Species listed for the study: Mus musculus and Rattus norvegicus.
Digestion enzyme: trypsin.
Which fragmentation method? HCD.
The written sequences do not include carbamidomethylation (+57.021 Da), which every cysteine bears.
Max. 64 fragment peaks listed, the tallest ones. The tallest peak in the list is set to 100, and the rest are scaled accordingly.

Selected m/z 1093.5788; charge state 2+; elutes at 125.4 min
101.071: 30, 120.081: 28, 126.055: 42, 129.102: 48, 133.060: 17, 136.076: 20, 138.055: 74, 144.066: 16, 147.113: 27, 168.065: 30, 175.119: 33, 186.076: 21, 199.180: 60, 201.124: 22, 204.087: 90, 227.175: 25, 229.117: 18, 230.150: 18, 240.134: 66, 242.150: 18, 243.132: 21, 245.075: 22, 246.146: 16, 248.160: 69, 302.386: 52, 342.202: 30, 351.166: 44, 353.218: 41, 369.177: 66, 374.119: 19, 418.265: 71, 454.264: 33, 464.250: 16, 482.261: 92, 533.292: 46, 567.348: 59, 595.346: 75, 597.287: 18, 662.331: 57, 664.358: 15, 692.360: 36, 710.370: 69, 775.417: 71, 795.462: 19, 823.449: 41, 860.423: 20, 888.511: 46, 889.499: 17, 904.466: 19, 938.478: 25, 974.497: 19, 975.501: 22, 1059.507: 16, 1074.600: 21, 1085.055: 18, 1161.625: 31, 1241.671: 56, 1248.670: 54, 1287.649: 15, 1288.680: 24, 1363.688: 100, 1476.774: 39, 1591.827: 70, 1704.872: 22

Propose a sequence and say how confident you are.
(pyro)-QKELLDIDSSSVILEDGITK
Posterior probability: 99%

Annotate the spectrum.
101.07	Q immonium
129.10	y1-H2O
147.11	y1
199.18	int LL-CO
201.12	int LD-CO
227.18	int LL
229.12	int LD
230.15	y2-H2O
240.13	b2
243.13	int EL
245.08	int ED
248.16	y2
342.20	int LLD
351.17	b3-H2O
369.18	b3
418.27	y4
454.26	a4
464.25	b4-H2O
482.26	b4
533.29	y5
567.35	a5
595.35	b5
662.33	y6
692.36	b6-H2O
710.37	b6
775.42	y7
795.46	a7
823.45	b7
888.51	y8
889.50	y8+i
904.47	b17-H2O^2
938.48	b8
1074.60	y10
1085.06	precursor-NH3^2
1161.63	y11
1248.67	y12
1363.69	y13
1476.77	y14
1591.83	y15
1704.87	y16